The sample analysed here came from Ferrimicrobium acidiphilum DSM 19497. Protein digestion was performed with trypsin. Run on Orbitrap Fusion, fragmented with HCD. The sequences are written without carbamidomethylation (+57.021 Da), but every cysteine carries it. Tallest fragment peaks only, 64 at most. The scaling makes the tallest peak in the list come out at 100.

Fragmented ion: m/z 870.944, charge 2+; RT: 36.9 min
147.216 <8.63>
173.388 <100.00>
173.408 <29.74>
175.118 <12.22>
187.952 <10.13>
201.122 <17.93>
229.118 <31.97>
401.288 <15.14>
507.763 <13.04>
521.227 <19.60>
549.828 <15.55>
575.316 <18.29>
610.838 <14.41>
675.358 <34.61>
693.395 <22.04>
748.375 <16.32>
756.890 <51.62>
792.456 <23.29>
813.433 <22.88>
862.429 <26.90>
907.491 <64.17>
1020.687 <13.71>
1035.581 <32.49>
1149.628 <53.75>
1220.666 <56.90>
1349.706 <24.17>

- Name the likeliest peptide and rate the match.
  DLYEANKDVYELLR, 0.99

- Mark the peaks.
  175.118 = y(1) +R; 401.288 = y(3) +LL; 693.395 = y(5) +YE; 792.456 = y(6) +V; 907.491 = y(7) +D; 1035.581 = y(8) +K; 1149.628 = y(9) +N; 575.316 = y(9)^2+; 1220.666 = y(10) +A; 610.838 = y(10)^2+; 1349.706 = y(11) +E; 675.358 = y(11)^2+; 756.890 = y(12)^2+ +Y; 813.433 = y(13)^2+ +L; 229.118 = b(2) +DL; 521.227 = b(4) +YE; 748.375 = y(12)-NH3^2+; 201.122 = a(2); 862.429 = prec-NH3^2+

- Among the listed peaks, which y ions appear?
  y1, y3, y5, y6, y7, y8, y9, y10, y11, y12 and y13.

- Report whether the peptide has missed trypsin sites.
  Number missed: 1, directly after K7.